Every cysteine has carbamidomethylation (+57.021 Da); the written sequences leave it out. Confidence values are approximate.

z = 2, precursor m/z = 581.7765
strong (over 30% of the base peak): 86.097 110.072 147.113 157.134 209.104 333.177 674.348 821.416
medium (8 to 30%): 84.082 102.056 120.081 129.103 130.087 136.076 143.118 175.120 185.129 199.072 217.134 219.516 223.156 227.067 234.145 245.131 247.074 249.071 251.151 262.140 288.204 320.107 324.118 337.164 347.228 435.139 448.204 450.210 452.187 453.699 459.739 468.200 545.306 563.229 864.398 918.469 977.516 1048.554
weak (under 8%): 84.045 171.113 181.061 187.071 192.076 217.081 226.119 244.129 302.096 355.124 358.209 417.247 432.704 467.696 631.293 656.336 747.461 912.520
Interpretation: EDPFEQELR (90%)
Chemical formula: C50H75N13O19
Monoisotopic mass: 1161.5302 Da
Precursor error: +7.1 ppm
Intensity explained: 33%
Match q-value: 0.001
Protein match: Aspartyl beta-hydroxylase, isoform L (Asph, A0A0B4KFS5)
Position in protein: 567-575
Protein's organism: Drosophila melanogaster
Stretches of unproven order: E1-D2
Matched peaks: E-H2O immonium (84.045), L/I immonium (86.097), a1 (102.056), F immonium (120.081), y1 (175.120), a2 (217.081), b2-H2O (227.067), y2 (288.204), b3-H2O (324.118), y3 (417.247), y7(2+) (459.739), y4 (545.306), y5-H2O (656.336), y5 (674.348), y6 (821.416), y7 (918.469)

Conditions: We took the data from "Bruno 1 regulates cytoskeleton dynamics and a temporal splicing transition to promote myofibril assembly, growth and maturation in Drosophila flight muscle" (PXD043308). The sample was obtained from Drosophila melanogaster. Recorded for this sample: material: flight muscle. Digestion enzyme: trypsin. Instrument: Q Exactive HF, HCD.